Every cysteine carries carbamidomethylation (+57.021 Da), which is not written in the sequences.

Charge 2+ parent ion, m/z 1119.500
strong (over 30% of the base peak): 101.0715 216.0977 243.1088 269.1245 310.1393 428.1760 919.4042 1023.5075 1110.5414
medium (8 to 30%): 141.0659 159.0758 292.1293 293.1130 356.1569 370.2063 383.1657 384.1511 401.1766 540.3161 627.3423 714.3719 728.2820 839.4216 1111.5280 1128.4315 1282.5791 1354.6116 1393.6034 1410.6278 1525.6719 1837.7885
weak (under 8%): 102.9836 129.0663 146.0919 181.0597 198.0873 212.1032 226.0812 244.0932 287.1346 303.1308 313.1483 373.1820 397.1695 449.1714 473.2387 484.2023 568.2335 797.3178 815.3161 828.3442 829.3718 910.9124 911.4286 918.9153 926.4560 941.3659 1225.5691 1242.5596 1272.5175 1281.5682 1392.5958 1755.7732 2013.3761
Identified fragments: 101.0715 (immonium Q); 141.0659 (b2-H2O); 159.0758 (b2); 198.0873 (int. SQ-H2O); 212.1032 (int. NP); 216.0977 (int. SQ); 243.1088 (int. QN); 244.0932 (int. QD); 269.1245 (b3-H2O); 287.1346 (b3); 292.1293 (y2-H2O); 293.1130 (y2-NH3); 303.1308 (int. SSQ); 310.1393 (y2); 313.1483 (int. PSQ); 370.2063 (int. PSGK); 373.1820 (a4); 383.1657 (b4-H2O); 384.1511 (b4-NH3); 397.1695 (y3); 401.1766 (b4); 428.1760 (int. PSQD); 484.2023 (y4); 540.3161 (int. PSGKGI); 568.2335 (b6-NH3); 828.3442 (b8); 839.4216 (y8); 919.4042 (y18²⁺); 926.4560 (y9); 1023.5075 (y10); 1110.5414 (y11); 1225.5691 (y12); 1282.5791 (y13); 1393.6034 (y14-NH3); 1525.6719 (y15)
Proposed sequence: GTQNPSQDQGN[Deamidated]SPSGKGISSQY
Confidence in the match: 99%
Formula: C90H140N28O39
Theoretical neutral mass: 2236.9832 Da
Matched intensity: 75%
Bonds covered: 14 of 21
Protein: Semenogelin-1 (SEMG1, P04279)
Organism: Homo sapiens
Residues whose order the peaks leave open: G1-T2, P5-Q7, G15-I18, Q21-Y22

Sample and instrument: Taxonomy: Homo sapiens. The sample: material: ejaculated spermatozoa. Precursors were fragmented using HCD.